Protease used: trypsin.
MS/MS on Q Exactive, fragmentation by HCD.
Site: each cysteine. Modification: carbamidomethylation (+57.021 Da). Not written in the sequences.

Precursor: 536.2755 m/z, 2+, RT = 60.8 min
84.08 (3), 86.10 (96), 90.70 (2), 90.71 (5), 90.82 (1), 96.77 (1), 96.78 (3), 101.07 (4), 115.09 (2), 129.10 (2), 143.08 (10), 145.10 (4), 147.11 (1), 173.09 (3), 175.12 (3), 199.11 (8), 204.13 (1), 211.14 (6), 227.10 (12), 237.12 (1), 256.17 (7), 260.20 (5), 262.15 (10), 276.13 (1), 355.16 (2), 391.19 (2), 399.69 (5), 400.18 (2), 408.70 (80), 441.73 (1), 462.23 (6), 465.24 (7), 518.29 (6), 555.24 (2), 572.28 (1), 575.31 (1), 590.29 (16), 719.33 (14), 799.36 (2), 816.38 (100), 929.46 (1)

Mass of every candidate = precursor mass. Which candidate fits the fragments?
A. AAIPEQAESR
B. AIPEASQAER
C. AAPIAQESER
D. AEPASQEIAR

Answer: A
Ion types: b and y; matched: 12 for A, 2 for B, 6 for C and 1 for D.

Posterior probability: 0.99
Ion assignments: imm. L/I = 86.10, imm. Q = 101.07, a2 = 115.09, b2 = 143.08, y1 = 175.12, int. PE-28 = 199.11, int. IP = 211.14, int. PE = 227.10, b3 = 256.17, y2 = 262.15, int. PEQ = 355.16, y3 = 391.19, y7-18^2 = 399.69, y7-17^2 = 400.18, y7^2 = 408.70, y4 = 462.23, y8^2 = 465.24, int. PEQAE = 555.24, y5-18 = 572.28, y5 = 590.29, y6 = 719.33, y7-17 = 799.36, y7 = 816.38, y8 = 929.46